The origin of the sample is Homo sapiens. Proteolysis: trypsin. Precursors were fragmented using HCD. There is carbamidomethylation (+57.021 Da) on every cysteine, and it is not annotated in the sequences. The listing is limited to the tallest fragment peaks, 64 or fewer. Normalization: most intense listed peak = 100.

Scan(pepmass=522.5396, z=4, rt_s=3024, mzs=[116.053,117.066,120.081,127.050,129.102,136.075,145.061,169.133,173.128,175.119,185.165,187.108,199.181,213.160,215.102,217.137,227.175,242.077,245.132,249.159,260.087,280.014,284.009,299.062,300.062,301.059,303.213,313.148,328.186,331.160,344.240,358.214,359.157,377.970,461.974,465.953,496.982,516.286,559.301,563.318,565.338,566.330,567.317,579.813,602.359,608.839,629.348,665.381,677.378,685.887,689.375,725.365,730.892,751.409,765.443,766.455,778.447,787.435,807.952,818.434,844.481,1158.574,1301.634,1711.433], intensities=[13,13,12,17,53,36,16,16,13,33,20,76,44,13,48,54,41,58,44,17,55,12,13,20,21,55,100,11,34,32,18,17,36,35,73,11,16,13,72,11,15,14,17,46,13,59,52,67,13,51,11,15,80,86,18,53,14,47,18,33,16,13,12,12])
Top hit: (ac)-GSDVIIMLVGNKTDLADKR - probable
PTMs: acetylation on the N-terminus
Monoisotopic mass: 2086.1092 Da
Explained intensity: 27%
Bond coverage: 9 of 18
Order not fixed by the main ion series: G1-I5, G10-K12, T13-D14, L15-D17
Annotation: y1 +R = 175.119, y2 +K = 303.213, y5 +LAD = 602.359, y7 +TD = 818.434, y10 2+ +GNK = 559.301, y11 2+ +V = 608.839, y12 2+ +L = 665.381, y13 2+ +M = 730.892, y14 2+ +I = 787.435, DVI internal = 328.186, IIM internal = 358.214